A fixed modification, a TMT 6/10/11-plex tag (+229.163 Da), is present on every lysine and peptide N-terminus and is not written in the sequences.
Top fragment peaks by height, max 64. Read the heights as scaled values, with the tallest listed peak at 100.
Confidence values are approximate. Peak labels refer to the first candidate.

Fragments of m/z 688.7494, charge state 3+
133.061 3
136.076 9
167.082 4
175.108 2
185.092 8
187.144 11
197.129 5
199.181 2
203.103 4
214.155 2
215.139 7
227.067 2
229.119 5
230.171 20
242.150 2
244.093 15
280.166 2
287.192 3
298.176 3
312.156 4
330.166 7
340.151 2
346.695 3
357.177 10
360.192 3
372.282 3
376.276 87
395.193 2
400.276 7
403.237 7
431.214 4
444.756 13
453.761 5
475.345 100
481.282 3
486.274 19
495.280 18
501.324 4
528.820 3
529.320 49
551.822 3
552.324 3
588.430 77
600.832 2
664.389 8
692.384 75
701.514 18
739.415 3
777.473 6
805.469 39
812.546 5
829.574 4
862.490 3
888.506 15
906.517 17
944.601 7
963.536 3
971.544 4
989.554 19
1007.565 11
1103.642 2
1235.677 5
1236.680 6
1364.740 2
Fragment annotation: imm. Y (136.076), internal TT-CO (175.108), internal TT-H2O (185.092), internal LT-CO (187.144), internal LT-H2O (197.129), internal TT (203.103), internal QL-CO (214.155), internal LT (215.139), internal ID (229.119), intact tag (230.171), internal QL (242.150), internal DQ (244.093), b1 (287.192), internal TID-H2O (312.156), internal TID (330.166), internal IDQ (357.177), a2 (372.282), y1 (376.276), b2 (400.276), internal TTID (431.214), y2 (475.345), a3 (501.324), b3 (529.320), y3 (588.430), a4 (664.389), b4 (692.384), y4 (701.514), a5 (777.473), b5 (805.469), y5-NH3 (812.546), y5 (829.574), b6-H2O (888.506), b6 (906.517), y6 (944.601), b7-H2O (989.554), b7 (1007.565), b9 (1235.677), b9 M+1 (1236.680)
Possible sequences:
- GLEYLTTIDQLLVK (almost certain, 99%)
PTMs: only the fixed ones
Molecular formula: C90[13C]8H164N18[15N]2O27
Monoisotopic mass: 2063.2284 Da
Precursor mass error: -1.0 ppm
Bonds covered: 13 of 13
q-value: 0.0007
Organism: Drosophila melanogaster

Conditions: Biological source: Drosophila melanogaster. Sample conditions: run type: fraction series; strain: w1118; material: thorax (skeletal muscle), male; mixed conditions: age 1 week and 8 weeks; fraction: 7. Proteolysis was carried out with trypsin. The instrument in this experiment was Orbitrap Fusion; ions were fragmented by HCD.